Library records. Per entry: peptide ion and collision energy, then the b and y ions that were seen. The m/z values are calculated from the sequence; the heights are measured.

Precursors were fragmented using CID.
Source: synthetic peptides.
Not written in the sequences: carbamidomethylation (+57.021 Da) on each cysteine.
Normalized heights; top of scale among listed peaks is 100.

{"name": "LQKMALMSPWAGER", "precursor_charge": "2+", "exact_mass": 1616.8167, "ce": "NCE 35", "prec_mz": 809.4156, "moz": [242.15, 304.16, 361.18, 370.24, 408.73, 432.22, 452.24, 467.22, 500.77, 501.29, 559.28, 572.32, 593.81, 618.30, 629.33, 657.84, 685.41, 688.84, 715.35, 722.36, 752.87, 802.38, 816.45, 903.48, 933.42, 1000.53, 1046.51, 1117.55, 1186.61, 1248.59, 1257.65, 1314.67, 1376.68, 1443.71], "rel_int": [6, 1, 6, 7, 1, 5, 1, 1, 1, 29, 2, 21, 1, 7, 2, 3, 44, 88, 75, 4, 7, 100, 12, 35, 95, 3, 58, 75, 6, 62, 5, 1, 18, 9], "ion": ["b2", "y2", "y3", "b3", "b7++", "y4", "b8++", "y8++", "b9++", "b4", "y10++", "b5", "b10++", "y5", "b11++", "b12++", "b6", "y12++", "y6", "b13++", "y13++", "y7", "b7", "b8", "y8", "b9", "y9", "y10", "b10", "y11", "b11", "b12", "y12", "b13"]}

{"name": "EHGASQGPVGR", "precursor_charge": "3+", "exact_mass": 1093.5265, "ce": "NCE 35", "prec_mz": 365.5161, "moz": [166.11, 175.12, 198.09, 214.63, 232.14, 241.60, 243.15, 267.11, 305.63, 307.17, 324.13, 331.21, 334.14, 350.69, 386.21, 395.17, 414.72, 428.26, 432.20, 482.20, 483.25, 485.28, 610.26, 613.34, 667.28], "rel_int": [1, 1, 1, 93, 24, 3, 86, 2, 100, 11, 4, 24, 74, 11, 4, 3, 7, 91, 12, 5, 2, 94, 27, 1, 24], "ion": ["y3++", "y1", "b4++", "y4++", "y2", "b5++", "y5++", "b2", "b6++", "y6++", "b3", "y3", "b7++", "y7++", "y8++", "b4", "y9++", "y4", "b9++", "b5", "y10++", "y5", "b6", "y6", "b7"]}

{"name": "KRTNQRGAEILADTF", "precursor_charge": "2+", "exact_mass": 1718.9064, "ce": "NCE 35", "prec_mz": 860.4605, "moz": [267.13, 285.20, 382.16, 386.25, 421.24, 453.20, 456.76, 500.29, 521.28, 546.79, 566.28, 577.82, 610.82, 628.35, 634.37, 667.84, 669.88, 679.37, 727.40, 777.92, 784.45, 796.41, 808.41, 841.48, 879.45, 912.51, 936.47, 1041.55, 1092.57, 1154.64, 1220.63, 1267.72, 1334.67, 1338.76, 1435.72, 1453.79, 1554.83], "rel_int": [1, 1, 1, 1, 1, 1, 1, 1, 5, 1, 1, 1, 1, 1, 2, 1, 3, 1, 100, 4, 1, 3, 1, 1, 1, 1, 1, 1, 1, 1, 1, 1, 1, 1, 2, 1, 1], "ion": ["y2", "b2", "y3", "b3", "b7++", "y4", "b8++", "b4", "b9++", "y10++", "y5", "b10++", "y11++", "b5", "b11++", "y12++", "b12++", "y6", "b13++", "b14++", "b6", "y14++", "y7", "b7", "y8", "b8", "y9", "b9", "y10", "b10", "y11", "b11", "y12", "b12", "y13", "b13", "b14"]}

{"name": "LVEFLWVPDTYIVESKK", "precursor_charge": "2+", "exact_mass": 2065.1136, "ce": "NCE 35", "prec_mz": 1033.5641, "moz": [342.20, 362.24, 484.28, 489.27, 491.28, 590.32, 590.35, 602.35, 639.85, 703.43, 732.89, 788.43, 789.43, 866.50, 887.50, 927.49, 960.51, 967.55, 977.02, 984.56, 1082.57, 1099.58, 1179.63, 1200.63, 1278.69, 1363.69, 1464.77, 1476.78, 1575.85, 1577.86, 1704.89, 1724.93, 1791.92, 1853.97, 1920.02], "rel_int": [1, 1, 1, 4, 1, 3, 3, 6, 1, 1, 1, 18, 9, 2, 21, 5, 1, 6, 1, 2, 1, 1, 100, 1, 33, 1, 31, 1, 1, 4, 1, 1, 1, 1, 1], "ion": ["b3", "y3", "y8++", "b4", "y4", "y10++", "y5", "b5", "y11++", "y6", "y12++", "b6", "y13++", "y7", "b7", "y15++", "b16++", "y8", "y16++", "b8", "y9", "b9", "y10", "b10", "y11", "b11", "y12", "b12", "b13", "y13", "b14", "y14", "b15", "y15", "b16"]}